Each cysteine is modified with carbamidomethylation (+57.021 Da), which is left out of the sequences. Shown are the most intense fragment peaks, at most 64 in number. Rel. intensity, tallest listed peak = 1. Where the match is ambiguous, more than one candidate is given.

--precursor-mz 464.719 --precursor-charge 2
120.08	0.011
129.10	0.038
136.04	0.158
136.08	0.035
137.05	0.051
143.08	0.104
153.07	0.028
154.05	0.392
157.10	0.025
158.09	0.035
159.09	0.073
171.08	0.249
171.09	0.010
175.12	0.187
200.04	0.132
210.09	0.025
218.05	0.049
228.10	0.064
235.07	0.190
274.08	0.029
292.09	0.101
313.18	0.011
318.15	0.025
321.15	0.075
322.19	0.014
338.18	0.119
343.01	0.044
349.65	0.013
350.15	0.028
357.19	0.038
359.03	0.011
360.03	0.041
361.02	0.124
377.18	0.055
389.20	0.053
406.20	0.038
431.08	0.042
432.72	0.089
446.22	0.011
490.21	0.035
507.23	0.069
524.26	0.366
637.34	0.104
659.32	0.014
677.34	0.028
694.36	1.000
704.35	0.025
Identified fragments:
- y5, 694.36
- y3, 524.26
- b2-CH4SO, 171.08
- b2, 235.07
- y1, 175.12
- y2, 338.18
- y4, 637.34
- b3, 292.09
- parent-CH4SO²⁺, 432.72
- y2-NH3, 321.15
- imm. W, 159.09
- y3-NH3, 507.23
- b3-CH4SO, 228.10
- int. GIW, 357.19
- y1-NH3, 158.09
- imm. Y, 136.08
- b3-H2O, 274.08
- int. WY, 350.15
- y5-NH3, 677.34
- int. M(ox)GI, 318.15
Call: SM(ox)GIWYR - firm, 99%
Modifications: oxidation on M2; Elemental formula: C42H61N11O11S; Bonds covered: 5 of 6; Species: Homo sapiens; Neutral mass: 927.423 Da

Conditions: The sample was prepared from Homo sapiens. Fragmentation = HCD.